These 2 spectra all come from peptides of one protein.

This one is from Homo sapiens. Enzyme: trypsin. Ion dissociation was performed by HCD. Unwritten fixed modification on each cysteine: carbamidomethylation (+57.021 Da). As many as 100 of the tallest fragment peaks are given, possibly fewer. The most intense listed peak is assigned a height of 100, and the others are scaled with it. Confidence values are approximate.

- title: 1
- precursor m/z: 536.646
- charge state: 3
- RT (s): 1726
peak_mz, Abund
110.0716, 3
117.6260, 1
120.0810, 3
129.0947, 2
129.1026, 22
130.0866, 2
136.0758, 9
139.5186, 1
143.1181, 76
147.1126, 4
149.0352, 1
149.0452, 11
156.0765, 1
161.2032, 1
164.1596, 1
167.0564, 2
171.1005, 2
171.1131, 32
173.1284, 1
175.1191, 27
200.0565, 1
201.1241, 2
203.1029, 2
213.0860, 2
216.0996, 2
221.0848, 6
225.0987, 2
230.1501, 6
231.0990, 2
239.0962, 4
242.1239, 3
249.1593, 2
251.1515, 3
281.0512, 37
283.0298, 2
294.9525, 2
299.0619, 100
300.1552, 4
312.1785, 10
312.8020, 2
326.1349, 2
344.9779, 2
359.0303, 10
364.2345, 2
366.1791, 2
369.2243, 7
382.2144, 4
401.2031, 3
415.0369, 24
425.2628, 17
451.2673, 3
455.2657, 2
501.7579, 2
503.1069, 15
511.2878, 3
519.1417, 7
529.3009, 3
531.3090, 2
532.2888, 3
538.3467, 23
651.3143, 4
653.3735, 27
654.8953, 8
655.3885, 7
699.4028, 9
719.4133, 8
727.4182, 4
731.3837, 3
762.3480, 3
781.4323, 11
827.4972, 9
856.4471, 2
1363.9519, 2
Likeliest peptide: GLETKGIKQDLIHR
Est. probability: 99%
Fragment assignments:
- 143.1181: a2+
- 171.1131: b2+
- 175.1191: y1+
- 653.3735: y5+
- 538.3467: y4+
- 425.2628: y3+
- 781.4323: y6+
- 312.1785: y2+
- 699.4028: b7+
- 827.4972: b8+
- 719.4133: y12++
- 654.8953: y11++
- 230.1501: internal TK
- 382.2144: y6-H2O++
- 300.1552: b3+
- 110.0716: H immonium
- 529.3009: b5+
- 511.2878: b5-H2O+
- 401.2031: b4+
- 251.1515: internal IH
- 203.1029: internal ET-CO
- 213.0860: internal ET-H2O
- 364.2345: internal LIH
- 455.2657: y7++
- 231.0990: internal ET

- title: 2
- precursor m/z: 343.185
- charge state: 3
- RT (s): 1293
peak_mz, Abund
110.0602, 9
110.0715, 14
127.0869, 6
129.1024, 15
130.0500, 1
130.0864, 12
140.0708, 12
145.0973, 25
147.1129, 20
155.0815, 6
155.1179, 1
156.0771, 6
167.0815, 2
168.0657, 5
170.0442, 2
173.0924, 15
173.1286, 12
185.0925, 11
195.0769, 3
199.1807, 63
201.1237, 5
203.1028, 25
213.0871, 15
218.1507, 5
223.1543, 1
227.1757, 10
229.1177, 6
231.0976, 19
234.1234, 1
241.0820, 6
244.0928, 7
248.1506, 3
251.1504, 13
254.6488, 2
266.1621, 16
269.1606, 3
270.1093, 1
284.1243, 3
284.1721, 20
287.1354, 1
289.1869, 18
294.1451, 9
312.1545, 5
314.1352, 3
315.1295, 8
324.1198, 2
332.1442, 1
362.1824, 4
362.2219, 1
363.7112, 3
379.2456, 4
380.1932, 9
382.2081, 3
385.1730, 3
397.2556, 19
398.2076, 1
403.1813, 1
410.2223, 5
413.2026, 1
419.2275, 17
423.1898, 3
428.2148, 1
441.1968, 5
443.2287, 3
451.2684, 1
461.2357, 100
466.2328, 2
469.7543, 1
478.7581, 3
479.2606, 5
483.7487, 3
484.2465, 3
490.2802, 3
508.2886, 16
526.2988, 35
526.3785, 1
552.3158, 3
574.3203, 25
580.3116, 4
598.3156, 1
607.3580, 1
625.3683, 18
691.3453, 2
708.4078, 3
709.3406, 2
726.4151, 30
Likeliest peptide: ATETVELHK
Est. probability: 99%
Fragment assignments:
- 526.2988: y4+
- 726.4151: y6+
- 145.0973: a2+
- 284.1721: y2+
- 147.1129: y1+
- 397.2556: y3+
- 625.3683: y5+
- 419.2275: y7-H2O++
- 266.1621: y2-H2O+
- 508.2886: y4-H2O+
- 129.1024: y1-H2O+
- 173.0924: b2+
- 110.0715: H immonium
- 130.0864: y1-NH3+
- 380.1932: internal ELH
- 155.0815: b2-H2O+
- 479.2606: internal VELH
- 362.1824: internal ELH-H2O
- 379.2456: y3-H2O+
- 363.7112: y6++
- 478.7581: y8++
- 708.4078: y6-H2O+
- 314.1352: internal TET-H2O
- 385.1730: b4-H2O+
- 284.1243: b3-H2O+
- 254.6488: y4-H2O++
- 607.3580: y5-H2O+
- 403.1813: b4+
- 332.1442: internal TET
- 469.7543: y8-H2O++

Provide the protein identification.
SAP domain-containing ribonucleoprotein (SARNP, P82979).

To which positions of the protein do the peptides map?
ATETVELHK (2-10), GLETKGIKQDLIHR (24-37).

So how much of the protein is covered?
A total of 23 of 210 residues (11%).